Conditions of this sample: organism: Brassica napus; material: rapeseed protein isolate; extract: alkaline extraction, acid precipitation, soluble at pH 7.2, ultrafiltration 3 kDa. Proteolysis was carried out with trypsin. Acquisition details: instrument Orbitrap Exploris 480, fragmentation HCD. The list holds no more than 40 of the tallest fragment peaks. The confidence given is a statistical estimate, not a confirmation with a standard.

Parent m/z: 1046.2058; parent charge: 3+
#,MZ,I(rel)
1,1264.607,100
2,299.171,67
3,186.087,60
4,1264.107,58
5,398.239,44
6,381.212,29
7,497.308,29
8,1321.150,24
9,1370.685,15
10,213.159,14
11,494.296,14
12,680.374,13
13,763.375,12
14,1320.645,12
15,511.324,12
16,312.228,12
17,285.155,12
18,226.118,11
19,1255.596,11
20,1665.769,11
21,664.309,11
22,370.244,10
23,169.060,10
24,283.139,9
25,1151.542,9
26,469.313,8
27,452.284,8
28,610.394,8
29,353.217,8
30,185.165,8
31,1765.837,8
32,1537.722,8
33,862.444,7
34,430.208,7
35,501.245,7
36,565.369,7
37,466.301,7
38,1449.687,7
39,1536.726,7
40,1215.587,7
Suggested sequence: GQLVVIPQGFAYVVQ(+0.98)SHQNNFEWISFK, probability 75%; else GQLVVIPQGFAYVVQSHQNN(+0.98)FEWISFK, probability 10%; else GQLVVIPQGFAYVVQSHQN(+0.98)NFEWISFK, probability 10%
Too few site-determining ions to place the modification firmly.
Assigned peaks for the leading candidate: y(21)++ 13C (1264.607); b(3)+ (299.171); b(2)+ (186.087); y(21)++ (1264.107); b(4)+ (398.239); y(3)+ (381.212); b(5)+ (497.308); y(22)++ 13C (1321.150); int LV (213.159); y(4)+ (494.296); y(5)+ (680.374); y(22)++ (1320.645); int LVV (312.228); int PQ (226.118); y(21)-NH3++ (1255.596); y(13)+ (1665.769); int PQGFAY (664.309); a(4)+ (370.244); b(2)-NH3+ (169.060); int PQG (283.139); y(19)++ (1151.542); a(5)+ (469.313); b(6)+ (610.394); int LV-CO (185.165); y(12)+ 13C (1537.722); int PQGF (430.208); int PQGFA (501.245); y(11)+ (1449.687); y(12)+ (1536.726); y(20)++ (1215.587)